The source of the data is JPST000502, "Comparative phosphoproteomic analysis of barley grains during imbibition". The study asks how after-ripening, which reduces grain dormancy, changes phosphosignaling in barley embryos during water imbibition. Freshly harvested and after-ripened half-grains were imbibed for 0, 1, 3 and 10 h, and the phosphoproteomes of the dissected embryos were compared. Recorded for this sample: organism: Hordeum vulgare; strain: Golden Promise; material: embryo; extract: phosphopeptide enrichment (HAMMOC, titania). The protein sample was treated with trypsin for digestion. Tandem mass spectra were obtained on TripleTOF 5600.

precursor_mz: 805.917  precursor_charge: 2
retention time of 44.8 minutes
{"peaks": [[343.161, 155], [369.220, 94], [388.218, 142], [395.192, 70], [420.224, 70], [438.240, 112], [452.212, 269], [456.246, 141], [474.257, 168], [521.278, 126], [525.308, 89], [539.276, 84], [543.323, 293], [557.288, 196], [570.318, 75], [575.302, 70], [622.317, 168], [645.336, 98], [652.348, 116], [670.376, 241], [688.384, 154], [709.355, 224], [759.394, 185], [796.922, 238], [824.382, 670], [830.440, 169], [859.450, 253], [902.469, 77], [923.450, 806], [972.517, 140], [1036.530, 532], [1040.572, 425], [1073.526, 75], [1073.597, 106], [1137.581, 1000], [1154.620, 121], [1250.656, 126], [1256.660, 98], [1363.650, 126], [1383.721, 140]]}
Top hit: ATSTLTIVDSGIGM(+15.99)TK - 0.99
Calculated monoisotopic mass: 1609.8233 Da | Share of listed intensity explained: 69% | Bonds covered: 10 of 15 | Stretches of unproven order: A1-T4, G11-I12, T15-K16
Interpreted peaks:
b4-18	343.161
y4-64	388.218
y3	395.192
y4	452.212
b5-18	456.246
b5	474.257
b6-18	557.288
b6	575.302
y6	622.317
b7-18	670.376
b7	688.384
y7	709.355
prec-18(2+)	796.922
y8	824.382
y9-64	859.450
b9	902.469
y9	923.450
y10	1036.530
y11	1137.581
y12	1250.656
b14	1363.650
Likely interfering peptide: IIGATNPLASEPGTIR, 2+, precursor 805.45. Ions: y5 543.323, b6 570.318, y7 759.394, y10 1040.572, y14 1383.721